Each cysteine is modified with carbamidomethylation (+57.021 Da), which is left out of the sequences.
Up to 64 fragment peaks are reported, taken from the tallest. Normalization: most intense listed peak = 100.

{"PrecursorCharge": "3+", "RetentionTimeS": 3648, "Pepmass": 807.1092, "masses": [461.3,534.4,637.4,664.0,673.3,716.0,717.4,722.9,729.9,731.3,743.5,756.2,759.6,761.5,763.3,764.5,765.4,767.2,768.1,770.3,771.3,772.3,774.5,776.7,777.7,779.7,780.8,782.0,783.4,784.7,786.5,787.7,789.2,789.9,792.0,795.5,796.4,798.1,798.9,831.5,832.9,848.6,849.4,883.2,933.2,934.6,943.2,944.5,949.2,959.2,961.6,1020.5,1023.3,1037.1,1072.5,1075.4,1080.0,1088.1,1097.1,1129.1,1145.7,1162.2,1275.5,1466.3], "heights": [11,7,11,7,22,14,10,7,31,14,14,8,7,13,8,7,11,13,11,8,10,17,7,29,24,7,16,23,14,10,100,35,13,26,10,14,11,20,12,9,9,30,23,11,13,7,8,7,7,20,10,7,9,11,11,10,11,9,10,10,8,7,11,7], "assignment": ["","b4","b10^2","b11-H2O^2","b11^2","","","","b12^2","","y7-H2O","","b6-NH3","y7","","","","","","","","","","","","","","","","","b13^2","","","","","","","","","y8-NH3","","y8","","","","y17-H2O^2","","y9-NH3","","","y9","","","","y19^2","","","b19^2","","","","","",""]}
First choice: LYQEEIRVLQ[Deamidated]ANISDTSVIVK (prob. 60%); alternatively LYQ[Deamidated]EEIRVLQANISDTSVIVK (prob. 20%); alternatively LYQEEIR[Deamidated]VLQANISDTSVIVK (prob. 10%)
Measured neutral mass: 2418.306 Da

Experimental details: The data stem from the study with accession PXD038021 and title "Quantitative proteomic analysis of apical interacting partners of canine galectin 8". organism=Canis lupus familiaris. Sample conditions: treatment: GST-galectin 8 pull-down; extract: apical biotinylation and two-step affinity purification. Proteins were digested with trypsin. Fragmentation by CID; spectra measured on LTQ Orbitrap Elite. MS2 resolution: low (0.5 m/z tolerance).